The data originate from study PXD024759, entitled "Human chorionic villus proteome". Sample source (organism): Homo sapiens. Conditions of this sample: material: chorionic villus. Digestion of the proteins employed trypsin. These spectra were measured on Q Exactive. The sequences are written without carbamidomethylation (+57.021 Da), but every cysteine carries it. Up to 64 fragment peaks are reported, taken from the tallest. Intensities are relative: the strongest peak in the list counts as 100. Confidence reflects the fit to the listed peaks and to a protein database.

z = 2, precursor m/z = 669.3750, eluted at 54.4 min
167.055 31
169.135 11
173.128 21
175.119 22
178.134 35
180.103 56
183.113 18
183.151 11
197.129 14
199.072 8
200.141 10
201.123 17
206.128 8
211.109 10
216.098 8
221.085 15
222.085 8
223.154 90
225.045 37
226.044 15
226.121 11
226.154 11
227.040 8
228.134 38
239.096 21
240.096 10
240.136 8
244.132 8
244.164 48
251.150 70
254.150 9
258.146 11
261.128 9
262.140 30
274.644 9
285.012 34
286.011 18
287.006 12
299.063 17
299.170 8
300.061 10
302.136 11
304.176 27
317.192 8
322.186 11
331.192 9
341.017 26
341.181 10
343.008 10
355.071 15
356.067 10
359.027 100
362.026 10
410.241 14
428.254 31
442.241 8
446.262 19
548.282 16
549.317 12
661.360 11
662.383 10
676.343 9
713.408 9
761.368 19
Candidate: HLAGLGLTEAIDK
Match confidence: 99%
Monoisotopic mass: 1336.7351 Da
Mass error: +0.3 ppm
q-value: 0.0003
Protein match: Serpin H1 (SERPINH1, P50454)
Taxon: Homo sapiens
Order taken from the database: H1-L2, G4-G6, T8-E9, A10-I11, D12-K13
Interpreted peaks: a2 at 223.15; int(GLG) at 228.13; y2-H2O at 244.13; b2 at 251.15; y2 at 262.14; int(AGLG) at 299.17; int(TEA) at 302.14; b3-H2O at 304.18; b3 at 322.19; y4-H2O at 428.25; y4 at 446.26; b6 at 549.32; y6 at 676.34